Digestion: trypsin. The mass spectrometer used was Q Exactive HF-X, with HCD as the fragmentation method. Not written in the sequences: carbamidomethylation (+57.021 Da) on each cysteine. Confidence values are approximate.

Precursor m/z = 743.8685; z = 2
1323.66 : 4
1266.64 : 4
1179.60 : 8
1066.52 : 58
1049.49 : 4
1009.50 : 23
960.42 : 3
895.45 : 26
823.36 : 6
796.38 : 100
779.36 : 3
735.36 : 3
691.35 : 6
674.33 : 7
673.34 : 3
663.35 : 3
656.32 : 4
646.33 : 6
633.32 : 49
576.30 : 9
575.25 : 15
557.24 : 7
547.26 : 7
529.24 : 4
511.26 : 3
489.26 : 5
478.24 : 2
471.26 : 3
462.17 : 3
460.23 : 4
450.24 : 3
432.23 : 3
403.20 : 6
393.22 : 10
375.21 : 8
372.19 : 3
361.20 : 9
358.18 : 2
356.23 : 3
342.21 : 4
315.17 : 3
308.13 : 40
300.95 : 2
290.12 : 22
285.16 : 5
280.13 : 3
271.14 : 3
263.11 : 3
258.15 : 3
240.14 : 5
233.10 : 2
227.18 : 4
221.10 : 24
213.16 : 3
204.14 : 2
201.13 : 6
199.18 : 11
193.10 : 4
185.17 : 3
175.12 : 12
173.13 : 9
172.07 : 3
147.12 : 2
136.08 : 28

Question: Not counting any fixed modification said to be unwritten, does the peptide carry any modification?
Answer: Modifications to report: none.

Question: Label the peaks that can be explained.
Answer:
y1 +R: 175.12
y2 +W: 361.20
y3 +Q: 489.26
y4 +S: 576.30
y5 +G: 633.32
y6 +Y: 796.38
y7 +V: 895.45
y8 +N: 1009.50
y9 +G: 1066.52
y10 +L: 1179.60
y11 +S: 1266.64
y12 +G: 1323.66
b2 +YG: 221.10
b3 +S: 308.13
b5 +LG: 478.24
b7 +NV: 691.35
y6-NH3: 779.36
y9-NH3: 1049.49
b3-H2O: 290.12
b4-H2O: 403.20
b5-H2O: 460.23
b6-NH3: 575.25
b7-H2O: 673.34
b7-NH3: 674.33
a2: 193.10
a3: 280.13
a5: 450.24
a7: 663.35
precursor-NH3++: 735.36
internal GN: 172.07
internal SL-CO: 173.13
internal SL: 201.13
internal GSL-H2O: 240.14
internal GSL: 258.15
internal GNV: 271.14
internal LGN: 285.16
internal GSLG: 315.17
internal SLGN: 372.19
imm. Y: 136.08

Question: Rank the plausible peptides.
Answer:
- YGSLGNVYGSQWR | secure